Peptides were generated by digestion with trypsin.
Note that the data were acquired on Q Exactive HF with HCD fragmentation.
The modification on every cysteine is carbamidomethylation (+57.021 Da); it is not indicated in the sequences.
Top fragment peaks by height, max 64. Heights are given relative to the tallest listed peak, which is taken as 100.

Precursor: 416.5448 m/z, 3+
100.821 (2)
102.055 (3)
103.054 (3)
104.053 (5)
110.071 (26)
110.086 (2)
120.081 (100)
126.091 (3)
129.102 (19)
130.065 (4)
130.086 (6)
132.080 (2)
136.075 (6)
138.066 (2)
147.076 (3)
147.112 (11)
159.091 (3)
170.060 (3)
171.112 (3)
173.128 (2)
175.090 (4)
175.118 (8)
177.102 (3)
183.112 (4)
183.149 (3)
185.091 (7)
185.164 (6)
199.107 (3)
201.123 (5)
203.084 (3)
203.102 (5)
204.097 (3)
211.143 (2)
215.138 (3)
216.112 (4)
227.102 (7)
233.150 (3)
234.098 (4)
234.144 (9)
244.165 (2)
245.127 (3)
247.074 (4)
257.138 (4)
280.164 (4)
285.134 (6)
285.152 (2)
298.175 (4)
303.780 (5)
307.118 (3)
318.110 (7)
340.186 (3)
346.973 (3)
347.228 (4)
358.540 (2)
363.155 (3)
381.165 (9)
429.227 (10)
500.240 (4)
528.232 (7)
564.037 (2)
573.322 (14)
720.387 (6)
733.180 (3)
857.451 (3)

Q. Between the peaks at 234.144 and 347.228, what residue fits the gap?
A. The match is leucine or isoleucine (L/I): gap 113.084, residue mass 113.084.

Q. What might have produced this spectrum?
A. FGWHFPELSK
Conf.: 0.99

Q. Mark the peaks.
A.
* 102.055 = Imm-E
* 110.071 = Imm-H
* 120.081 = Imm-F
* 129.102 = y1-H2O+
* 130.086 = y1-NH3+
* 147.112 = y1+
* 159.091 = Imm-W
* 173.128 = int(LS-CO)
* 177.102 = a2+
* 183.112 = int(LS-H2O)
* 199.107 = int(PE-CO)
* 201.123 = int(LS)
* 227.102 = int(PE)
* 234.144 = y2+
* 245.127 = int(FP)
* 257.138 = int(HF-CO)
* 285.134 = int(HF)
* 340.186 = int(PEL)
* 347.228 = y3+
* 381.165 = int(GWH)
* 429.227 = y7++
* 500.240 = a4+
* 528.232 = b4+
* 573.322 = y5+
* 720.387 = y6+
* 857.451 = y7+

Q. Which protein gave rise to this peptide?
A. Nucleolar protein 58 (LOC116295942, A0A6P8HWL4, Actinia tenebrosa), residues 188 to 197.

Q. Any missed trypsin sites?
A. None.

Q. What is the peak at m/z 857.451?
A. The signal at m/z 857.451 is annotated y7+: the last 7 residues (HFPELSK), charge 1+.

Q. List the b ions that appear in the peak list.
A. b4.